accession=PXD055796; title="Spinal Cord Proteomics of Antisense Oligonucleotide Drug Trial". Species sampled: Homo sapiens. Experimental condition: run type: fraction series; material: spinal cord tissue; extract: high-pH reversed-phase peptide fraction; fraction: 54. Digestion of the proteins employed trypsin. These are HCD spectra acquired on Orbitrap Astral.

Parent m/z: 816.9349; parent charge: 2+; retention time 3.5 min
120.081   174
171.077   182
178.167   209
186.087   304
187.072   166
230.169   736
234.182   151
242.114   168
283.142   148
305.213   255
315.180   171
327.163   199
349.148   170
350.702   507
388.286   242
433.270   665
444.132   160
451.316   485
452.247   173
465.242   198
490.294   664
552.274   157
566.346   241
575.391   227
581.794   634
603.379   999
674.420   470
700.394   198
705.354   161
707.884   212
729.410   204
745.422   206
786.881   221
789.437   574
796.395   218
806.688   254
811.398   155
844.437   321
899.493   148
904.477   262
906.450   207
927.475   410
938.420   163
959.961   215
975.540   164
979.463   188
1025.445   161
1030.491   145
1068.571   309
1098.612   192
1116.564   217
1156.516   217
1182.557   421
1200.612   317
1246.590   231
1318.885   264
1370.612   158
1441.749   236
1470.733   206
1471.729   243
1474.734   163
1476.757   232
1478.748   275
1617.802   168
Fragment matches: 451.316 (y1 +K[+304.2071]); 566.346 (y2 +D); 729.410 (y3 +Y); 844.437 (y4 +D); 1030.491 (y6 +AD); 1200.612 (y8 +GI); 433.270 (b1 +[+304.2071]-Q); 490.294 (b2 +G); 603.379 (b3 +I); 674.420 (b4 +A); 789.437 (b5 +D); 904.477 (b6 +D); 1182.557 (b8 +YD); 575.391 (a3); 305.213 (intact tag)
Candidate: [+304.2071]-QGIADDYDK[+304.2071]
Reliability: 99%
Other possibilities: none
Mods: a TMTpro tag on the N-terminus and a TMTpro tag on K9
Elemental formula: C59[13C]14H115N13[15N]4O24
Calculated monoisotopic mass: 1631.8652 Da
Bond coverage: 8 of 8
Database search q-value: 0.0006
Order not shown by the fragments: none